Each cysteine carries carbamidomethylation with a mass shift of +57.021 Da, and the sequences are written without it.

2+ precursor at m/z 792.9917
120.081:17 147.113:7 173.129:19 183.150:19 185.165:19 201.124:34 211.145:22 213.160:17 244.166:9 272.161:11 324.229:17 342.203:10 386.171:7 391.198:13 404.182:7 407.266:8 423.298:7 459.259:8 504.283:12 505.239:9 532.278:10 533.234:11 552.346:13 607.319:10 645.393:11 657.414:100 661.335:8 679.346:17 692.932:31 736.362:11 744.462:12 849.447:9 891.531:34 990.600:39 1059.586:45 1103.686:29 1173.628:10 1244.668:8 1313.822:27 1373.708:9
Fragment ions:
  120.081 immonium F
  147.113 y1
  173.129 a2
  183.150 int PI-CO
  185.165 int IV-CO
  201.124 b2
  211.145 int PI
  213.160 int IV
  244.166 y2
  272.161 b3
  324.229 int PII
  423.298 int PIIV
  552.346 y10 2+
  645.393 y6
  657.414 y12 2+
  692.932 y13 2+
  744.462 y7
  891.531 y8
  990.600 y9
  1103.686 y10
  1313.822 y12
Candidate peptides:
- SLAPIIVFVKVSSPK, 99%
Modifications: none
Formula: C76H129N17O19
Mass error: +2.4 ppm
Intensity explained: 69%
Backbone bonds with an ion: 9 of 14
From protein: Voltage-dependent L-type calcium channel subunit beta-3 (CACNB3, P54284)
Protein's organism: Homo sapiens
Neutral mass: 1583.969 Da

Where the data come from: Sample source (organism): Homo sapiens. Fragmentation by HCD.